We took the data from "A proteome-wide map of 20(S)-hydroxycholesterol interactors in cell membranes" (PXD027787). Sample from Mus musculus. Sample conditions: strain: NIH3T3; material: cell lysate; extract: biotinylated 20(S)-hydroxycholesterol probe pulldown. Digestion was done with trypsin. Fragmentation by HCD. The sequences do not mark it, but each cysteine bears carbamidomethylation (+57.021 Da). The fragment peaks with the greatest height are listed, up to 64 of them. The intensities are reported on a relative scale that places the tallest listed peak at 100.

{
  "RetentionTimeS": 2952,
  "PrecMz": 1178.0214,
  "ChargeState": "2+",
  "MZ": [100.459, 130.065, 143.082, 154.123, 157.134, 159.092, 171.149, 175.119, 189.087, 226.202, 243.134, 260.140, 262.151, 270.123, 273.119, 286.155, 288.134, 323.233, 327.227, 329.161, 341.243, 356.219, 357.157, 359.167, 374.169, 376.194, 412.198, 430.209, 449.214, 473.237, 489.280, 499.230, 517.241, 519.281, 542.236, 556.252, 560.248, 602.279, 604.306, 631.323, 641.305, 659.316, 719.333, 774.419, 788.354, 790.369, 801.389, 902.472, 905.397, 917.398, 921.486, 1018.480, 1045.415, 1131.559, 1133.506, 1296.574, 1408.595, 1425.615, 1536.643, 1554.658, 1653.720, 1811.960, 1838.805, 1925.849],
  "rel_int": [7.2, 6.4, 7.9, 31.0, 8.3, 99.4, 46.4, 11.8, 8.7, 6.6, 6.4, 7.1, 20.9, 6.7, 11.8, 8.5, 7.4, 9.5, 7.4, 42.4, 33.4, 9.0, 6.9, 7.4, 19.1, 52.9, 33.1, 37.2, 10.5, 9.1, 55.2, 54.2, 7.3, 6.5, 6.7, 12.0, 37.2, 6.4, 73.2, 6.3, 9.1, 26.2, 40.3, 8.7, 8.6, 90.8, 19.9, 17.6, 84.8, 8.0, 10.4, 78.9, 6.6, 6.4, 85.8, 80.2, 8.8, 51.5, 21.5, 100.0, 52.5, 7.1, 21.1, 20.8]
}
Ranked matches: {"(+43.01)-VWTSGQVEEYDLDADDINSR": "85%"}
Modified residues: carbamylation on the N-terminus
Intensity explained: 78%
Cleavages seen: 18 of 19
Residues whose order the peaks leave open: G5-Q6
Assignments: 143.082 is b(1) | 159.092 is imm. W | 175.119 is y(1) | 189.087 is internal TS | 260.140 is internal WT-CO | 262.151 is y(2) | 270.123 is internal WT-H2O | 273.119 is internal SGQ | 288.134 is internal WT | 329.161 is b(2) | 359.167 is y(3)-NH3 | 374.169 is internal TSGQ | 376.194 is y(3) | 412.198 is b(3)-H2O | 430.209 is b(3) | 489.280 is y(4) | 499.230 is b(4)-H2O | 517.241 is b(4) | 556.252 is b(5)-H2O | 604.306 is y(5) | 719.333 is y(6) | 790.369 is y(7) | 801.389 is b(7) | 905.397 is y(8) | 1018.480 is y(9) | 1133.506 is y(10) | 1296.574 is y(11) | 1408.595 is y(12)-NH3 | 1425.615 is y(12) | 1536.643 is y(13)-H2O | 1554.658 is y(13) | 1653.720 is y(14) | 1838.805 is y(16) | 1925.849 is y(17)